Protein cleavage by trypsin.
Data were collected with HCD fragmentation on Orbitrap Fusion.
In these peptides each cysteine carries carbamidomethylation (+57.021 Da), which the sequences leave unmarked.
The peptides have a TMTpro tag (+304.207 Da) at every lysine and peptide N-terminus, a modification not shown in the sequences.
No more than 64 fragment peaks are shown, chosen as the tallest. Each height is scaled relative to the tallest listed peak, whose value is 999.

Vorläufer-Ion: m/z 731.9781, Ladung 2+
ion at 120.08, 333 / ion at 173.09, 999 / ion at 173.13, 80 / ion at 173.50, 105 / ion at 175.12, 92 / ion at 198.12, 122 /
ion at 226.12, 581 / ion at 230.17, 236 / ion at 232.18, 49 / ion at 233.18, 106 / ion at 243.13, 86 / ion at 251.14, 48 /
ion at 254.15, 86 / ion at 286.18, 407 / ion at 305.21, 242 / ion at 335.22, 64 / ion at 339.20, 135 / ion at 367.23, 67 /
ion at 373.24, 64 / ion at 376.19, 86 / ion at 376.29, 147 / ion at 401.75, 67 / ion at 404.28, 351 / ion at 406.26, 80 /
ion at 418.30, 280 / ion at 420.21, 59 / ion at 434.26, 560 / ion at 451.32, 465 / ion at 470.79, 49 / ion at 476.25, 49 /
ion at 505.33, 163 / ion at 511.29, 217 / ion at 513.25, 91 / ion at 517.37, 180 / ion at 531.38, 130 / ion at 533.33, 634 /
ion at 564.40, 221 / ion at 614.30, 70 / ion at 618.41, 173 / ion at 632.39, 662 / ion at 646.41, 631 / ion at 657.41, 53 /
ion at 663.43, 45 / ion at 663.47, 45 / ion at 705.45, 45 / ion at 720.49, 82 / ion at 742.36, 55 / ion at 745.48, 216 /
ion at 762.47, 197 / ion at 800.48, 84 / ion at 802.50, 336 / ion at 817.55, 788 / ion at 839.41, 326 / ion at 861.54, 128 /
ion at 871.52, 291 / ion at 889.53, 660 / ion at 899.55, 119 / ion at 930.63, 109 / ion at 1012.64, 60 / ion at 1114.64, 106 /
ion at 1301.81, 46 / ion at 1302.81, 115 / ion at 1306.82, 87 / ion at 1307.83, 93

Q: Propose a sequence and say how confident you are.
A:
  EVLPGVIK - 99%

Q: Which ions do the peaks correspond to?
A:
817.55,y5+
533.33,b2+
646.41,b3+
434.26,b1+
451.32,y1+
305.21,intact tag
564.40,y2+
618.41,a3+
505.33,a2+
899.55,b6+
930.63,y6+
254.15,internal PGV
800.48,b5+
720.49,y4+
406.26,a1+
367.23,internal VLPG
1012.64,b7+
663.47,y3+

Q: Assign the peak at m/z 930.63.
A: The annotation at m/z 930.63 is y6+, which stands for the last 6 residues (LPGVIK), charge 1+.

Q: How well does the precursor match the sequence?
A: Expected m/z 731.9781; deviation 0.0 ppm.